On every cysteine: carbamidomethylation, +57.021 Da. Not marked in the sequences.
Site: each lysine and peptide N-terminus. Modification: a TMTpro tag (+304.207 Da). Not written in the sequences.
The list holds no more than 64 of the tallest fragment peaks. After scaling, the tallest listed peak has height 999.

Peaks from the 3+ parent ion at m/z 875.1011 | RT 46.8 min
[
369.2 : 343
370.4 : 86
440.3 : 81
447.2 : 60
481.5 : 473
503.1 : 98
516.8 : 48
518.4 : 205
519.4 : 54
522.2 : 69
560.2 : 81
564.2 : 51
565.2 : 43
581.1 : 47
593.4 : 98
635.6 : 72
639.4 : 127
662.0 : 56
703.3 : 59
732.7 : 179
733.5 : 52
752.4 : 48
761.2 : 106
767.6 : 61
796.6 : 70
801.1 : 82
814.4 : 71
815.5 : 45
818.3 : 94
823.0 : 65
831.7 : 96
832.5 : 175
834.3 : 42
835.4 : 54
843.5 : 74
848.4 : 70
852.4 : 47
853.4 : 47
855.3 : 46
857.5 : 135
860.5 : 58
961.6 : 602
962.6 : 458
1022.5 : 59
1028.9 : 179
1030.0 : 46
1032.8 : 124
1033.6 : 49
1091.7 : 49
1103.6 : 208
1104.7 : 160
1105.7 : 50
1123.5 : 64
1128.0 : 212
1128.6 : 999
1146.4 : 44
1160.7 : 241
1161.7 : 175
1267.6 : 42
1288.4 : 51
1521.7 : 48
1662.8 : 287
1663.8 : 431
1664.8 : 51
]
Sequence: AAAPQAW[+31.9898]AGPM[+15.9949]EEPPQAQAPPR
ID confidence: very likely, 85%
Modifications: dioxidation on W7 and oxidation on M11
Theoretical neutral mass: 2622.2821 Da
Precursor mass error: -0.2 ppm
Bond coverage: 11 of 21
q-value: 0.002
Protein match: Drebrin (DBN1, Q16643)
Organism: Homo sapiens
Order taken from the database: A1-A2, P4-A6, P10-E13, P14-Q16, P20-R22
Assigned peaks:
961.6 → y(9)
481.5 → y(9)^2
962.6 → y(9) iso1
369.2 → y(3)
1662.8 → b(13)
1160.7 → b(9)
1128.0 → b(19)^2
1103.6 → b(8)
518.4 → b(3)
1028.9 → b(17)^2
732.7 → y(13)^2
1161.7 → b(9) iso1
1104.7 → b(8) iso1
639.4 → y(6)
1032.8 → b(7)
761.2 → y(14)^2
831.7 → b(13)^2
370.4 → y(3) iso1
440.3 → y(4)
814.4 → b(6)
823.0 → b(13)-18^2
447.2 → b(2)
519.4 → b(3) iso1
1033.6 → b(7) iso1
815.5 → b(6) iso1

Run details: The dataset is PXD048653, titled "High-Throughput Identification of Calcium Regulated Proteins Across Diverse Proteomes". The biological material was derived from Homo sapiens. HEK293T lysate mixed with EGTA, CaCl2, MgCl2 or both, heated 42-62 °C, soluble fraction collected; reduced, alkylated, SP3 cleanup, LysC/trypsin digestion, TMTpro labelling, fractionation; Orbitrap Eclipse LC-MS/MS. Experimental condition: strain: HEK293T; material: cell lysate, soluble fraction after heating; treatment: thermal gradient 42-62 °C (PISA); fraction: 2. Enzyme used for proteolysis: trypsin. The fragmentation method was CID, and the measurements were made on Orbitrap Eclipse. The fragment scans are low resolution (about ±0.5 m/z).